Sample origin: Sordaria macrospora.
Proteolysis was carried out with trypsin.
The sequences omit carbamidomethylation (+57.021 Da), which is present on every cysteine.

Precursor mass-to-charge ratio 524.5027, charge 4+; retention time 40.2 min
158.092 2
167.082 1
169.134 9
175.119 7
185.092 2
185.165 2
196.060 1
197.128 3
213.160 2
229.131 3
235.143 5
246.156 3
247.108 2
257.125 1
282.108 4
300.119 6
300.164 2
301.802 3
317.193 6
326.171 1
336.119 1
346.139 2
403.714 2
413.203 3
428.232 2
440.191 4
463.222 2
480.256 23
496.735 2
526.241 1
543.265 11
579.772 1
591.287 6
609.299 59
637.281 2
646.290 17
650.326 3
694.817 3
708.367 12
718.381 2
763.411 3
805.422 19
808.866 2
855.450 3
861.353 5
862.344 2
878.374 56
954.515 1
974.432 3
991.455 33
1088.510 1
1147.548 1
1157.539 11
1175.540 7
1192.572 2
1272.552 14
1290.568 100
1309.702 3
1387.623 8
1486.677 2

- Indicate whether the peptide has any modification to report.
  No.

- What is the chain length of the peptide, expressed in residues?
  18 residues long.

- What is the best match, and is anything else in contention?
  {"RRDDYGDLPSDPVEYAAR": "99%"}

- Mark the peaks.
  m/z 158.092: y1-NH3+
m/z 167.082: int. PS-H2O
m/z 169.134: int. PV-CO
m/z 175.119: y1+
m/z 185.092: int. PS
m/z 197.128: int. PV
m/z 229.131: y2-NH3+
m/z 246.156: y2+
m/z 282.108: int. PSD-H2O
m/z 300.119: int. PSD
m/z 300.164: y3-NH3+
m/z 317.193: y3+
m/z 326.171: int. DLP
m/z 336.119: int. DYG
m/z 413.203: int. DLPS
m/z 428.232: b3+
m/z 480.256: y4+
m/z 526.241: b4-NH3+
m/z 543.265: b4+
m/z 591.287: y5-H2O+
m/z 609.299: y5+
m/z 637.281: b11-NH3++
m/z 708.367: y6+
m/z 805.422: y7+
m/z 861.353: b7-NH3+
m/z 878.374: b7+
m/z 974.432: b8-NH3+
m/z 991.455: b8+
m/z 1088.510: b9+
m/z 1147.548: a10+
m/z 1157.539: b10-H2O+
m/z 1175.540: b10+
m/z 1272.552: b11-H2O+
m/z 1290.568: b11+
m/z 1387.623: b12+
m/z 1486.677: b13+

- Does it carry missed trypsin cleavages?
  Yes, 2; the enzyme did not cut after R1 and R2.

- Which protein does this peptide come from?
  Uncharacterized protein (SMACR_00933, A0A8S8ZTJ6), residues 349 to 366.

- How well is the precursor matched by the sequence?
  The m/z should be 524.5014 in theory, so the error is +2.4 ppm.

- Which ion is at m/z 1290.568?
  The signal at m/z 1290.568 is annotated b11+: the first 11 residues (RRDDYGDLPSD), charge 1+.